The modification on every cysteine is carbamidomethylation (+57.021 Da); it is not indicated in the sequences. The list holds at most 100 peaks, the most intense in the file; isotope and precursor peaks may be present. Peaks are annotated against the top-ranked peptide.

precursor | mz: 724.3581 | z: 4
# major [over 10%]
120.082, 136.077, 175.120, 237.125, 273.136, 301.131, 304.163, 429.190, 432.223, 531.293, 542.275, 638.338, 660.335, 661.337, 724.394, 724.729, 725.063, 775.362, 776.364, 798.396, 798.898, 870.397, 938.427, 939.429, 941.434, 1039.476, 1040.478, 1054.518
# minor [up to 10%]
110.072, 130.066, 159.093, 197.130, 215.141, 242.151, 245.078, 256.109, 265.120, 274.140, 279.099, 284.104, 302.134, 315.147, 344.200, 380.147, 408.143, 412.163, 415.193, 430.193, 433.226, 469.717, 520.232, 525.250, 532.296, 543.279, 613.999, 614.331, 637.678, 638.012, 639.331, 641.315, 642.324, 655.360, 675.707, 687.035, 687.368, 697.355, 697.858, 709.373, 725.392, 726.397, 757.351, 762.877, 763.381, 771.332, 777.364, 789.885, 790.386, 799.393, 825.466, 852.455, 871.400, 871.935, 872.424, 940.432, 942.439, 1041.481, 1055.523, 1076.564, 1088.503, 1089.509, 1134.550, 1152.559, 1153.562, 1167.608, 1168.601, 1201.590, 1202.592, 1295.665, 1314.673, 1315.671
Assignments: 175.120: y1 +R, 304.163: y2 +E, 432.223: y3 +Q, 531.293: y4 +V, 660.335: y5 +E, 775.362: y6 +D, 938.427: y7 +Y, 469.717: y7^2, 1039.476: y8 +T, 1152.559: y9 +L, 301.131: b2 +NW, 429.190: b3 +Q, 542.275: b4 +L, 655.360: b5 +L, 726.397: b6 +A, 825.466: b7 +V, 1076.564: b9 +NH, 697.355: b12^2 +PGY, 762.877: b13^2 +M, 798.396: b14^2 +A, 871.935: b15^2 +F, 415.193: y3-NH3, 642.324: y5-H2O, 757.351: y6-H2O, 1134.550: y9-H2O, 641.315: y10-H2O^2, 284.104: b2-NH3, 412.163: b3-NH3, 525.250: b4-NH3, 638.338: b5-NH3, 709.373: b6-NH3, 789.885: b14-NH3^2, 273.136: a2, 197.130: LT-H2O internal, 215.141: LT internal, 237.125: TY-CO internal, 242.151: QL internal, 245.078: DE internal, 265.120: TY internal, 279.099: YD internal, 315.147: WQ internal, 380.147: TYD internal, 408.143: YDE internal, 110.072: imm(H), 120.082: imm(F), 136.077: imm(Y), 159.093: imm(W), 274.140: a2 iso1, 302.134: b2 iso1, 430.193: b3 iso1, 433.226: y3 iso1, 532.296: y4 iso1, 543.279: b4 iso1, 661.337: y5 iso1, 697.858: b12^2 iso1, 763.381: b13^2 iso1, 776.364: y6 iso1, 777.364: y6 iso2, 790.386: b14-NH3^2 iso1, 798.898: b14^2 iso1, 799.393: b14^2 iso2, 939.429: y7 iso1, 940.432: y7 iso2, 1040.478: y8 iso1, 1041.481: y8 iso2, 1153.562: y9 iso1
Best hit: NWQLLAVNHPGYMAFLTYDEVQER
Confidence: 0.99
Modifications: none; Theoretical neutral mass: 2893.3857 Da; Share of listed intensity explained: 80%; Backbone bonds with an ion: 19 of 23; From protein: E3 ubiquitin-protein ligase CBL-C (CBLC, Q9ULV8); Location: 227-250; Measured neutral mass: 2893.403 Da; Order not fixed by the main ion series: N1-W2, N8-H9, P10-Y12

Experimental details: The sample material stems from Homo sapiens. The peptides come from proteins digested with trypsin. The fragmentation method was HCD.